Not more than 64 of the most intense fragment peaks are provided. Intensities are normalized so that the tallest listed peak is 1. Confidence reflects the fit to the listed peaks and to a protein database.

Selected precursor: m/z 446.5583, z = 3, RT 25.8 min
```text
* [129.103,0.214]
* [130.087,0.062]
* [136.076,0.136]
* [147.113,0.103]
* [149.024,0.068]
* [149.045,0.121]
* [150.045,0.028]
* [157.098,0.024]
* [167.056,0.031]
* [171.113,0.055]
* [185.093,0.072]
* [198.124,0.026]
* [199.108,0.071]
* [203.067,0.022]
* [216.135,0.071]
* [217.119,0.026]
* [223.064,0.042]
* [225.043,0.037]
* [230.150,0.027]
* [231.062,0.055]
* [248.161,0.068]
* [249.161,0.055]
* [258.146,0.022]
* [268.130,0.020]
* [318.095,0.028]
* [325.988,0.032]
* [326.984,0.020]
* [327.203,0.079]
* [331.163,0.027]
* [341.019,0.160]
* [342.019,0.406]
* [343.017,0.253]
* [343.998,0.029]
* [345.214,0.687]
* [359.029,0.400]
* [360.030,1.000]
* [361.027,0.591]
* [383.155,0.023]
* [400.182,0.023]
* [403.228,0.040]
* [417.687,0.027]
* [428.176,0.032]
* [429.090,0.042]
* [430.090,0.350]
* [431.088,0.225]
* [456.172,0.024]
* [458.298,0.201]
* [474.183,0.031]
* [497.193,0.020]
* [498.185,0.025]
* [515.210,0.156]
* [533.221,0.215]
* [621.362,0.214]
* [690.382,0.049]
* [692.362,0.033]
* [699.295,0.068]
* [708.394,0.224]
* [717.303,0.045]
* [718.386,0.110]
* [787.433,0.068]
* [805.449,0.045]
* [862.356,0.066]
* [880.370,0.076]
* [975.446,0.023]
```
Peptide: SKDDSPSYLPTK
Reliability: very strong
Calculated mass: 1336.6511 Da | Mass error: +1.5 ppm | Explained intensity: 41% | Protein: HEAT repeat-containing protein 5A (HEATR5A, Q86XA9) | Protein positions: 101-112 | Species: Homo sapiens
Annotation: 147.11 = y1; 248.16 = y2; 345.21 = y3; 458.30 = y4; 621.36 = y5; 708.39 = y6; 805.45 = y7; 403.23 = y7²⁺; 216.14 = b2; 331.16 = b3; 533.22 = b5; 717.30 = b7; 880.37 = b8; 129.10 = y1-H2O; 130.09 = y1-NH3; 230.15 = y2-H2O; 327.20 = y3-H2O; 690.38 = y6-H2O; 787.43 = y7-H2O; 198.12 = b2-H2O; 199.11 = b2-NH3; 428.18 = b4-H2O; 515.21 = b5-H2O; 699.30 = b7-H2O; 862.36 = b8-H2O; 975.45 = b9-H2O; 318.10 = DDS internal; 136.08 = imm Y

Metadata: The specimen is from Homo sapiens. For digestion, trypsin was used. Fragmentation was carried out by HCD.